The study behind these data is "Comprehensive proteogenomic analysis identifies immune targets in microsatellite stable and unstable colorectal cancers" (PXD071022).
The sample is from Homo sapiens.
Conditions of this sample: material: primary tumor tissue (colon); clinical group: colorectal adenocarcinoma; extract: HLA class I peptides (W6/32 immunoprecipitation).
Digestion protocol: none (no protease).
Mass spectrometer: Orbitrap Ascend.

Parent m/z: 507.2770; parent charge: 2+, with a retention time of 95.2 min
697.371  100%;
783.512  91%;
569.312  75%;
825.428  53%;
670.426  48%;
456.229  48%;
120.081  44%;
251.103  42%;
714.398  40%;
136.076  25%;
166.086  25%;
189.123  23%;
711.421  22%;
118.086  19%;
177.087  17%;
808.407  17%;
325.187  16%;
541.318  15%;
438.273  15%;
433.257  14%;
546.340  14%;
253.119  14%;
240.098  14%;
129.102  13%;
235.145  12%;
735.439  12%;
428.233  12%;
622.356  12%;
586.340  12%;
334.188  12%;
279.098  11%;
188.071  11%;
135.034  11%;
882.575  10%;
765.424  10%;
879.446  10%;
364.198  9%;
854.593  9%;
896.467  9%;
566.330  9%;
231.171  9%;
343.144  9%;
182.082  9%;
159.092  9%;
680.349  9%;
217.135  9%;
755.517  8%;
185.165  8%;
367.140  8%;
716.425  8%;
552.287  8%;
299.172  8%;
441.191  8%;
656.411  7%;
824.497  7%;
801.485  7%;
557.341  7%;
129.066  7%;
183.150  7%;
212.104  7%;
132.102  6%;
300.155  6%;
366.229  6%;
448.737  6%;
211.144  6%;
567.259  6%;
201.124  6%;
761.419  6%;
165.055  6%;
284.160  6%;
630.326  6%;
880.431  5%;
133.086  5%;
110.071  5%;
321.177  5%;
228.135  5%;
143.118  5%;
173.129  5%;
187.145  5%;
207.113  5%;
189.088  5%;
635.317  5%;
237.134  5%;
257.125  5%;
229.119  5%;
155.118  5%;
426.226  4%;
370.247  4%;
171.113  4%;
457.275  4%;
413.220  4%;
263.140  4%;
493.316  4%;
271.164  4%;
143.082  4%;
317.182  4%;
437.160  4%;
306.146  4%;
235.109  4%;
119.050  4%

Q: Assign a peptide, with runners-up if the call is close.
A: {"MPNLLQQAV": "near certain, 98%"}

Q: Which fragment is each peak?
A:
- b6, 697.371
- b5, 569.312
- b7, 825.428
- b4, 456.229
- y2, 189.123
- y1, 118.086
- b7-NH3, 808.407
- int PNL, 325.187
- a5, 541.318
- int PNLL, 438.273
- a4, 428.233
- b8-NH3, 879.446
- b8, 896.467
- int PNLLQ, 566.330
- b3, 343.144
- b6-NH3, 680.349
- b5-NH3, 552.287
- y3-H2O, 299.172
- y3-NH3, 300.155
- y2-H2O, 171.113
- y3, 317.182

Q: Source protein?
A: Transcription factor Sp1 (SP1, P08047), residues 228 to 236.